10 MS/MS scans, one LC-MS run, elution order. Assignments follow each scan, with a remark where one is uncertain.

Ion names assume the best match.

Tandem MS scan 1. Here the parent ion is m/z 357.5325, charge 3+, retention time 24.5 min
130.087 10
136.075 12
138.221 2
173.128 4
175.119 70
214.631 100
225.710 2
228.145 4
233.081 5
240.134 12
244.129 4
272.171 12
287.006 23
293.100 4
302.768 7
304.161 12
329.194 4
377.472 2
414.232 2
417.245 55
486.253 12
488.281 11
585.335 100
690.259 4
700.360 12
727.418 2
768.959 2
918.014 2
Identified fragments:
* 175.119 = y1
* 304.161 = y2
* 417.245 = y3
* 488.281 = y4
* 585.335 = y5
* 700.360 = y6
* 486.253 = b4
* 244.129 = int(KD)
Rank 1: IEKDPALER, very strong
Modified residues: none | Calculated mass: 1069.5768 Da | Explained intensity: 56% | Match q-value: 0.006 | Order taken from the database: I1-K3

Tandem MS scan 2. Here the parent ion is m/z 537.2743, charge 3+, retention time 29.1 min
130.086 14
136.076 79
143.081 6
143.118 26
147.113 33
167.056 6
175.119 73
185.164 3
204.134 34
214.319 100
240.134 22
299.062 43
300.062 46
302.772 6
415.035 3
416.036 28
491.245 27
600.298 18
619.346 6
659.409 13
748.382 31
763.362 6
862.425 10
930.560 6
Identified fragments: -
Rank 1: unknown

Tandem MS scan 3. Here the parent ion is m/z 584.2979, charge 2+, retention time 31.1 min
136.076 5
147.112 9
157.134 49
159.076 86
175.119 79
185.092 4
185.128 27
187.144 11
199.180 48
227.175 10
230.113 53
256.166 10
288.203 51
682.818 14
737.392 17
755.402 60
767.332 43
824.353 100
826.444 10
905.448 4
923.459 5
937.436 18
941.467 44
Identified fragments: -
Rank 1: no peptide assigned

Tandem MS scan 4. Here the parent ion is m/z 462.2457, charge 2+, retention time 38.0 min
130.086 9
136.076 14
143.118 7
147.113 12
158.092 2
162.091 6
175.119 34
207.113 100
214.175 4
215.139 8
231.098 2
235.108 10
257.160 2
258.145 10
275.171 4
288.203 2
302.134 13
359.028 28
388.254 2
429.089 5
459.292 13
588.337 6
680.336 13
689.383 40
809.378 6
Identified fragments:
* 147.113 = y1
* 275.171 = y2
* 388.254 = y3
* 459.292 = y4
* 588.337 = y5
* 689.383 = y6
* 235.108 = b2
* 130.086 = y1-NH3
* 257.160 = y2-H2O
* 258.145 = y2-NH3
* 207.113 = a2
* 231.098 = int(TE)
* 302.134 = int(TEA)
Rank 1: SFTEALQK, very strong
Modified residues: none | Calculated mass: 922.4760 Da | Explained intensity: 63% | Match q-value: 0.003 | Order taken from the database: S1-F2

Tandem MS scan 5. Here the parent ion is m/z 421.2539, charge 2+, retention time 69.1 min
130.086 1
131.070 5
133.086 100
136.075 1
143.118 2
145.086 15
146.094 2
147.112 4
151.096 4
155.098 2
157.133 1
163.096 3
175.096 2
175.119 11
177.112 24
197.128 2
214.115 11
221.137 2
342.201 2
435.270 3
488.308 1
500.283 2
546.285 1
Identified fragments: -
Rank 1: unassigned

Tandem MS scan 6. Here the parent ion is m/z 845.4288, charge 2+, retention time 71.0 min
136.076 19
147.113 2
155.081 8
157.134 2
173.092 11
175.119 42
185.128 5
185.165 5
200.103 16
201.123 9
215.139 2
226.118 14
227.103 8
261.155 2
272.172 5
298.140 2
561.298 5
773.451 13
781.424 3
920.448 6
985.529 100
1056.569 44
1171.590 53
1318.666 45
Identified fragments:
* 175.119 = y1
* 561.298 = y5
* 773.451 = y7
* 985.529 = y9
* 1056.569 = y10
* 1171.590 = y11
* 1318.666 = y12
* 173.092 = b2
* 155.081 = b2-H2O
* 226.118 = b3-H2O
* 157.134 = int(IA-CO)
* 185.128 = int(IA)
* 200.103 = int(AQ)
Rank 1: ATAQFDAPDVIAEVSR, very strong
Modified residues: none | Calculated mass: 1688.8370 Da | Explained intensity: 85% | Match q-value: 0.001 | Order taken from the database: A1-T2, A3-Q4, P8-D9, V10-I11, A12-S15

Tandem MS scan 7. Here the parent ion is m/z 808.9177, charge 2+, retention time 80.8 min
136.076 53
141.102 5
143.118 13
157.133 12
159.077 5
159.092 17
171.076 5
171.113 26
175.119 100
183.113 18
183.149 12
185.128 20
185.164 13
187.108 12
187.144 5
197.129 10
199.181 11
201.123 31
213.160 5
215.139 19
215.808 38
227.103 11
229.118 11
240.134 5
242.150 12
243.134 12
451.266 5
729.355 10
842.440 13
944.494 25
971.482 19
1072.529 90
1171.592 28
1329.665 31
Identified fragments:
* 175.119 = y1
* 451.266 = y3
* 729.355 = y5
* 842.440 = y6
* 971.482 = y7
* 1072.529 = y8
* 1171.592 = y9
* 1329.665 = y11
* 171.076 = b2-H2O
* 159.077 = int(GT)
* 183.113 = int(TV-H2O)
* 201.123 = int(TV)
* 215.139 = int(EI-CO)
* 243.134 = int(EI)
* 136.076 = imm(Y)
Rank 1: STVGTVTEIYDYLR, very strong
Modified residues: none | Calculated mass: 1615.8094 Da | Explained intensity: 62% | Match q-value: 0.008 | Order taken from the database: S1-V3, G4-T5, Y10-D11, Y12-L13

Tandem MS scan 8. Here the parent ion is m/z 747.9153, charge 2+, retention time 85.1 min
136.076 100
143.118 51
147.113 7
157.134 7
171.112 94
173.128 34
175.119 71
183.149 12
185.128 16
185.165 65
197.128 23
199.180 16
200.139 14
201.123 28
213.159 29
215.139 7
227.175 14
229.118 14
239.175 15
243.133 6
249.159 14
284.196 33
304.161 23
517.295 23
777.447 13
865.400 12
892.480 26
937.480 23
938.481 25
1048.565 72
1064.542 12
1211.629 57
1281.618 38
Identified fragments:
* 147.113 = y1
* 517.295 = y4
* 777.447 = y6
* 892.480 = y7
* 1048.565 = y9
* 1211.629 = y10
* 171.112 = b2
* 284.196 = b3
* 143.118 = a2
* 157.134 = int(AL-CO)
* 185.128 = int(AL)
* 199.180 = int(LI-CO)
* 215.139 = int(IE-CO)
* 227.175 = int(LI)
* 243.133 = int(IE)
* 136.076 = imm(Y)
Rank 1: VALYGVDFLIEQK, very strong
Modified residues: none | Calculated mass: 1493.8130 Da | Explained intensity: 54% | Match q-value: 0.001 | Order taken from the database: V1-A2, G5-V6, F8-L9, I10-Q12

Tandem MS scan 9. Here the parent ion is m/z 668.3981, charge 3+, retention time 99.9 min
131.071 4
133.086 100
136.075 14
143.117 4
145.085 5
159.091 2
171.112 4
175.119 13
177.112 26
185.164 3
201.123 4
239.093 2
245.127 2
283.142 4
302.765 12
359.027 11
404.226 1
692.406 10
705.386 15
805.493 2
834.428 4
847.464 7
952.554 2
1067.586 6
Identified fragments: -
Rank 1: no confident match

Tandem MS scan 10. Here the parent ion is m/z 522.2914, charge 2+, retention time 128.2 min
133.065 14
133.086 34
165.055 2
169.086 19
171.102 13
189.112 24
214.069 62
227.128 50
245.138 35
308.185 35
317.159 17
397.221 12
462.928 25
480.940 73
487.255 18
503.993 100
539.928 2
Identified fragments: -
Rank 1: none found

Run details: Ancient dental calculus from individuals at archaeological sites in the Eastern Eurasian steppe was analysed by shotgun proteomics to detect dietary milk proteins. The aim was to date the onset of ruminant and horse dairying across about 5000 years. Dental calculus demineralized, proteins extracted with a modified SP3 protocol, digested and analysed by LC-MS/MS on a Thermo Q Exactive. Experimental condition: organism: Homo sapiens (ancient); material: dental calculus; extract: demineralized, SP3 protein extraction. Protein cleavage by trypsin. Run on Q Exactive.